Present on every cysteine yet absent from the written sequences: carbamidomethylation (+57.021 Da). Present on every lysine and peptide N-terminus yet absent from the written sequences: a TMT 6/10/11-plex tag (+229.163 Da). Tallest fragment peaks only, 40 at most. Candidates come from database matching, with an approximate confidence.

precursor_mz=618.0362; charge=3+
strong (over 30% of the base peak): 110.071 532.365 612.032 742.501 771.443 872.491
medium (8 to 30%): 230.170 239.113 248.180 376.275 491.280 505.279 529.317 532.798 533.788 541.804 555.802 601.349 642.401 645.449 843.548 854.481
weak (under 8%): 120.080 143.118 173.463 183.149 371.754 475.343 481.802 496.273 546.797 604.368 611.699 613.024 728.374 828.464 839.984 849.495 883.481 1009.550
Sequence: DALLETHTPIGVK - 99%
Precursor error: -0.2 ppm; Share of listed intensity explained: 80%; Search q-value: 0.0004; Protein match: Putative molybdenum ion binding protein (CTHT_0033010, G0S5H8); Precursor neutral mass: 1851.087 Da
Explained peaks: immonium H = 110.07, intact tag = 230.17, internal-TH = 239.11, y5++ = 371.75, y1 = 376.28, y2 = 475.34, y7-H2O++ = 481.80, b7-H2O++ = 496.27, b7++ = 505.28, b3 = 529.32, y3 = 532.37, b8-H2O++ = 546.80, b8++ = 555.80, parent-H2O+++ = 612.03, b4 = 642.40, y4 = 645.45, y5 = 742.50, b5 = 771.44, y6 = 843.55, b6-H2O = 854.48, b6 = 872.49, b7 = 1009.55

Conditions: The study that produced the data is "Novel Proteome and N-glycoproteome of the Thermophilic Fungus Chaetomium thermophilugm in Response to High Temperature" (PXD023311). The sample material stems from Thermochaetoides thermophila. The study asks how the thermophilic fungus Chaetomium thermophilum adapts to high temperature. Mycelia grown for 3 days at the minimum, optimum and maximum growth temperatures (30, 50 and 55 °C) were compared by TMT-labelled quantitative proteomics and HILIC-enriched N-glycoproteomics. The sample: strain: CGMCC 3.17990; material: mycelium; medium: CCM medium; time: 3 days growth; temperature: 30, 50 and 55 °C mixed in one TMT set; fraction: 2. The proteins underwent trypsin digestion. Instrument = Q Exactive Plus; fragmentation = HCD.